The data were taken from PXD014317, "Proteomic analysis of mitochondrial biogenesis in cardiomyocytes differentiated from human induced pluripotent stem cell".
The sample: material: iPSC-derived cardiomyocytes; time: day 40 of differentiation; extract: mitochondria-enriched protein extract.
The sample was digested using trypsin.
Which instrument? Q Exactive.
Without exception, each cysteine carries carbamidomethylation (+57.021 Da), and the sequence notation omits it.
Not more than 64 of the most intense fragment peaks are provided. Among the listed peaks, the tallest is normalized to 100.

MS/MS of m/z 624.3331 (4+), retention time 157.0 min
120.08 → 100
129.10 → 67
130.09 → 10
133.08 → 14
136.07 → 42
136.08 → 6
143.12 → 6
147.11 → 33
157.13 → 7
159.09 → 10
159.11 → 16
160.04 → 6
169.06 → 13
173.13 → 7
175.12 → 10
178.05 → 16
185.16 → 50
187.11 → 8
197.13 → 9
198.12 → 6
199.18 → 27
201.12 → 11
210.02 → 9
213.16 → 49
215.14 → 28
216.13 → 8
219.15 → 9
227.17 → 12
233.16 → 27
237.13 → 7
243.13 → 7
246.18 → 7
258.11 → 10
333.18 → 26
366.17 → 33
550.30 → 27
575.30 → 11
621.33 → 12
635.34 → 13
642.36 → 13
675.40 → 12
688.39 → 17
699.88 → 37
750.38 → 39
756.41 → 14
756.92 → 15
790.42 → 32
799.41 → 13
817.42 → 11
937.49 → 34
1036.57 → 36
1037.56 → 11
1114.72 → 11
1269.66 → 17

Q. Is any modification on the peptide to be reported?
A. The answer is no.

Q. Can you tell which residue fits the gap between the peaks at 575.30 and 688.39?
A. With a residue mass of 113.08, leucine or isoleucine (L/I) matches the gap of 113.09.

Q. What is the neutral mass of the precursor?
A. It comes to 2493.303 Da, via (m/z − 1.00728) × 4.

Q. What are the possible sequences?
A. VHELAAEFISKPQNLEILEGEK (99%)

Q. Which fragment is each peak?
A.
  147.11 y1
  333.18 y3
  575.30 y5
  688.39 y6
  817.42 y7
  1269.66 y11
  635.34 y11(2+)
  937.49 y16(2+)
  237.13 b2
  366.17 b3
  550.30 b5
  621.33 b6
  750.38 b7
  129.10 y1-H2O
  130.09 y1-NH3
  799.41 y7-H2O
  790.42 y14-H2O(2+)
  173.13 internal IS-CO
  198.12 internal SK-H2O
  199.18 internal IL-CO
  201.12 internal IS
  215.14 internal EL-CO
  216.13 internal SK
  227.17 internal IL
  243.13 internal EL
  120.08 immonium F

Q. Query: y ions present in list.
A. y1, y3, y5, y6, y7, y11 and y16.

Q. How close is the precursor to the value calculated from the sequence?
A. -3.3 ppm, based on a calculated m/z of 624.3352.